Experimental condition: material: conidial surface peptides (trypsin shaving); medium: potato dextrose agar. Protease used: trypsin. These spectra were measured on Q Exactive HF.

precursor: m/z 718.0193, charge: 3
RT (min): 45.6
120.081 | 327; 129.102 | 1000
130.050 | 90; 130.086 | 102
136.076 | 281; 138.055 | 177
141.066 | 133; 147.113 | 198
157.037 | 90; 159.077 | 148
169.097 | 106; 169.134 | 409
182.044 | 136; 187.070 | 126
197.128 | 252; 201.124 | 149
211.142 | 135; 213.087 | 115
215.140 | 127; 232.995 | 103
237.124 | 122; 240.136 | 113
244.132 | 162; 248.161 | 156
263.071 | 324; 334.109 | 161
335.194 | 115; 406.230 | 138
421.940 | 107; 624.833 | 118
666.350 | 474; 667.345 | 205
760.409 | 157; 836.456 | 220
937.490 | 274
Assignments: 129.102 y1-18; 130.086 y1-17; 136.076 Y immonium; 147.113 y1; 159.077 a2; 187.070 b2; 248.161 y2; 334.109 b3; 335.194 y3; 406.230 y4; 666.350 y6; 760.409 y14^2+; 836.456 y8; 937.490 y9
Ranking:
1) ADM(+15.99)DALPVEEKTGLPYASTK (prob. 99%)
Elemental formula: C93H150N22O34S
Error: -2.1 ppm
Intensity explained: 50%
Backbone bonds with an ion: 10 of 19
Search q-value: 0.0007
Precursor neutral mass: 2151.036 Da
Order taken from the database: A1-D2, D4-L6, P7-K11, G13-L14, P15-Y16